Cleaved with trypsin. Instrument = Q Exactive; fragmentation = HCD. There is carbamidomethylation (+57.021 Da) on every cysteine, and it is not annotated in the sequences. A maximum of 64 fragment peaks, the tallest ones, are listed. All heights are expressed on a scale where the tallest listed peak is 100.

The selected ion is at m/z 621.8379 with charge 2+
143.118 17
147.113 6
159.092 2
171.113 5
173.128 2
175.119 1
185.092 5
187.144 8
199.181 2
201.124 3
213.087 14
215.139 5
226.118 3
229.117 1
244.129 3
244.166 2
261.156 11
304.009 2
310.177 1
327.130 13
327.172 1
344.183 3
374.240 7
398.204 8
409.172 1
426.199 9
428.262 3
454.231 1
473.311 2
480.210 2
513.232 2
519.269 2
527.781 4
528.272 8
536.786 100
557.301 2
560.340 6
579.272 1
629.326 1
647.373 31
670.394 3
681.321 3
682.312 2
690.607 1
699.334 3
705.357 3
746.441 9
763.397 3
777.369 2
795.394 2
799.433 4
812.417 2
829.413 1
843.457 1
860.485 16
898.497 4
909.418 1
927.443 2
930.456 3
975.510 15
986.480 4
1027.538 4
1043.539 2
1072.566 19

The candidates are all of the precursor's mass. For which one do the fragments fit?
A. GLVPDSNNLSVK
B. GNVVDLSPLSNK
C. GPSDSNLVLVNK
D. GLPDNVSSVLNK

Option D: GLPDNVSSVLNK. Compare the matched b and y ions: 5 for A, 2 for B, 3 for C and 12 for D.

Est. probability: 99%
Fragment assignments: y1 147.113, y2 261.156, y3 374.240, y4 473.311, y5 560.340, y6 647.373, y7 746.441, y8 860.485, y9 975.510, y10 1072.566, y10^2 536.786, b2 171.113, y2-NH3 244.129, y8-NH3 843.457, y10-H2O^2 527.781, y10-NH3^2 528.272, b5-NH3 480.210, b6-NH3 579.272, a2 143.118, int. PD-CO 185.092, int. PD 213.087, int. PDN 327.130, int. PDNV 426.199, int. PDNVS 513.232
Probable co-eluting peptide: TLEVEIEPGVR [z=2] - y1 175.119, b2 215.139, b3 344.183, y4 428.262, y5 557.301, y7 799.433, y8 898.497, y9 1027.538